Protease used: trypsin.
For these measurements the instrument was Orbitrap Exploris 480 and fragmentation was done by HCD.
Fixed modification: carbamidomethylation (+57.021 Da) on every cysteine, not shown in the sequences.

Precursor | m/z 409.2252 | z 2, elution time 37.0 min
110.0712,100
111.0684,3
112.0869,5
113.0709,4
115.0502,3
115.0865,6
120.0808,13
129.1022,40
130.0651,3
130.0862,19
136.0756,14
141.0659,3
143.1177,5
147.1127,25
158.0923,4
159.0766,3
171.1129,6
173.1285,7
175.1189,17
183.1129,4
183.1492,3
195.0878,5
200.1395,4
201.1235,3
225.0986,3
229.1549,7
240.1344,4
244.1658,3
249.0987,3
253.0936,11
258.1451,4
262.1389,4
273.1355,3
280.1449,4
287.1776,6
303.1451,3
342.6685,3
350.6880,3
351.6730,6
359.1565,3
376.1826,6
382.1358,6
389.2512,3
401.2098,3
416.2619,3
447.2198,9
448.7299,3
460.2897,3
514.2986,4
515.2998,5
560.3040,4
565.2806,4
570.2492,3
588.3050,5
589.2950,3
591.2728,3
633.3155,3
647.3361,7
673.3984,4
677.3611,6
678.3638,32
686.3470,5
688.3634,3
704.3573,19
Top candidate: LGSLANDK - 99%
PTMs: none | Monoisotopic mass: 816.4341 Da | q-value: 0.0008 | Residues the ladder does not order: none
Annotation: {"147.1127": "y1", "262.1389": "y2", "376.1826": "y3", "447.2198": "y4", "560.3040": "y5", "647.3361": "y6", "704.3573": "y7", "171.1129": "b2", "258.1451": "b3", "129.1022": "y1-H2O", "130.0862": "y1-NH3", "359.1565": "y3-NH3", "686.3470": "y7-H2O", "240.1344": "b3-H2O", "143.1177": "a2"}